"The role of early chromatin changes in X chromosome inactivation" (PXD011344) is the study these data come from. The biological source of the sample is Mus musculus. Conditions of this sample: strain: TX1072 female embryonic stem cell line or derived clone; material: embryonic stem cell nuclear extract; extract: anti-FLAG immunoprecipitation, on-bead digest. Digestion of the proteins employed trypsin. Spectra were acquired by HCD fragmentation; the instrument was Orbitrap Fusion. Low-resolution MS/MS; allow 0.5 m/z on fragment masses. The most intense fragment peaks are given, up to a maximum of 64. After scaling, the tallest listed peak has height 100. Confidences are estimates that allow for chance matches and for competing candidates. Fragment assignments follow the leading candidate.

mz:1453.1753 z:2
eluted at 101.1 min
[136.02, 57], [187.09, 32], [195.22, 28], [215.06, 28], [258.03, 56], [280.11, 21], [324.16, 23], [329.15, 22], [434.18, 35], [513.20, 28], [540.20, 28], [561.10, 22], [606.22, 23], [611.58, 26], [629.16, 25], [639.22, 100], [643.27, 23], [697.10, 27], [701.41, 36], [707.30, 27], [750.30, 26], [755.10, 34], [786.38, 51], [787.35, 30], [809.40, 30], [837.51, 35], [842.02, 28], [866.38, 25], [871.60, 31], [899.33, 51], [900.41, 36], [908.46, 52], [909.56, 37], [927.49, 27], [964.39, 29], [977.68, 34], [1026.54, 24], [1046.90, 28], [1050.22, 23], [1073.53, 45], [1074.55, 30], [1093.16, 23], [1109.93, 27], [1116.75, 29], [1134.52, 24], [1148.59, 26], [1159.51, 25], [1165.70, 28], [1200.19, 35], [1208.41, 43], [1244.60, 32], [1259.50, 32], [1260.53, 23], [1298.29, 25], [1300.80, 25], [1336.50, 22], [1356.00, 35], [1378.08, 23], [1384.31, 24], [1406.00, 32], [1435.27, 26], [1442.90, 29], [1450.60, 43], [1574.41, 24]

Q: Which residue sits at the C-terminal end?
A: R (arginine).

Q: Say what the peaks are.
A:
| m/z | ion |
|---|---|
| 195.22 | b2 |
| 324.16 | b3 |
| 329.15 | y3-18 |
| 434.18 | y4 |
| 540.20 | b5 |
| 606.22 | y6 |
| 639.22 | b6 |
| 750.30 | y8 |
| 786.38 | b7 |
| 787.35 | b7 iso1 |
| 837.51 | y9 |
| 899.33 | b8 |
| 900.41 | b8 iso1 |
| 908.46 | y10 |
| 909.56 | y10 iso1 |
| 1073.53 | b10 |
| 1074.55 | b10 iso1 |
| 1134.52 | y12 |
| 1259.50 | b11 |
| 1260.53 | b11 iso1 |
| 1336.50 | y14 |
| 1356.00 | y26^2 |

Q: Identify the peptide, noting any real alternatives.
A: GHESEVFICAWNPVSDLLASGSGDSTAR
Conf.: high, 99%

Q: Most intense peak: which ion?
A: The peak at m/z 639.22 comes from b6, that is, the first 6 residues (GHESEV), charge 1+.

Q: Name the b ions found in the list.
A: b2, b3, b5, b6, b7, b8, b10 and b11.

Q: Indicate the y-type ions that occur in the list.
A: y4, y6, y8, y9, y10, y12, y14 and y26.

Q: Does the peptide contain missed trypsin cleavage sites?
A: None were missed.